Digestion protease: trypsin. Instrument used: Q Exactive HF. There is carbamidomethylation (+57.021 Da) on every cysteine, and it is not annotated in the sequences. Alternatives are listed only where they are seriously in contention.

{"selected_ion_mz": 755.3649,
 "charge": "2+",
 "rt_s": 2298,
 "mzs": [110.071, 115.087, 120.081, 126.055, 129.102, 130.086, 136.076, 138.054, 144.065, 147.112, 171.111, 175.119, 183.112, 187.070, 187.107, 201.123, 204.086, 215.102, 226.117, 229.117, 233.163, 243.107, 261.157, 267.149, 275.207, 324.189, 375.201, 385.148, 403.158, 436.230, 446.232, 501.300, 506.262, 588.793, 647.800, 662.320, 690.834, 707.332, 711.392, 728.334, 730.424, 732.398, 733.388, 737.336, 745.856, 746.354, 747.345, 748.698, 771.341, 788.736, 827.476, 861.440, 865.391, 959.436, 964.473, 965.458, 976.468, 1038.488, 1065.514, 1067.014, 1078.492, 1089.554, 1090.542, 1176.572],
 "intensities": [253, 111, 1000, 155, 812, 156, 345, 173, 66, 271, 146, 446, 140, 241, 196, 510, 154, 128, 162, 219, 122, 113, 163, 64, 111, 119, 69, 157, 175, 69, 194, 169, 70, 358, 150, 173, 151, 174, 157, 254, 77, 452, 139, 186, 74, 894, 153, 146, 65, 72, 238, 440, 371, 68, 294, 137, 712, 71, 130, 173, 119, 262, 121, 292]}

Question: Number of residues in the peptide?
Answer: Number of residues: 14.

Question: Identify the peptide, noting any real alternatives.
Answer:
#1 EGFSLDEGTKAAER - 0.99

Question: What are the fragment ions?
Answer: 120.081 immonium F, 175.119 y1, 183.112 internal-SL-H2O, 187.070 b2, 201.123 internal-SL, 229.117 internal-LD, 375.201 y3, 403.158 b4-H2O, 446.232 y4, 588.793 y11++, 662.320 y12++, 690.834 y13++, 732.398 y7, 746.354 precursor-H2O++, 861.440 y8, 959.436 y9-NH3, 976.468 y9, 1089.554 y10, 1176.572 y11

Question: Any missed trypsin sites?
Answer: Yes; the enzyme missed 1, after K10.